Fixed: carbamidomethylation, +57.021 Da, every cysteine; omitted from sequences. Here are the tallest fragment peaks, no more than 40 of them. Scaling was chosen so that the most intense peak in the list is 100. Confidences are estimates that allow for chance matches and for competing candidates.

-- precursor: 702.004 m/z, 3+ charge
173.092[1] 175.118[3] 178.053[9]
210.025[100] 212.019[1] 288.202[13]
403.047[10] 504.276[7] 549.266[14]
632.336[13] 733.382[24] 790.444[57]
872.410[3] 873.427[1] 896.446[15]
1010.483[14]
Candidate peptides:
* AEGNHNKETLNYTQSELR	probable
Mods: none | Bond coverage: 7 of 17 | From protein: Agglutination protein (tolC, Q88EE6) | Protein's organism: Pseudomonas putida | Neutral mass: 2102.990 Da | Residues the ladder does not order: A1-L10, S15-E16
Peaks accounted for:
173.092[1][a2] 175.118[3][y1] 178.053[9][n/a]
210.025[100][n/a] 212.019[1][n/a] 288.202[13][y2]
403.047[10][n/a] 504.276[7][y4] 549.266[14][n/a]
632.336[13][y5] 733.382[24][y6] 790.444[57][n/a]
872.410[3][n/a] 873.427[1][n/a] 896.446[15][y7]
1010.483[14][y8]

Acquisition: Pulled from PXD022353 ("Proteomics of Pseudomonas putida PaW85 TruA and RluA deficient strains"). Sample organism: Pseudomonas putida KT2440. Sample conditions: strain: PaW85 (KT2440 isogenic); material: whole cells; genotype: rluA deletion; medium: M9 glucose + casamino acids; time: mid-log phase. The enzyme used for digestion was trypsin. Run on LTQ Orbitrap XL.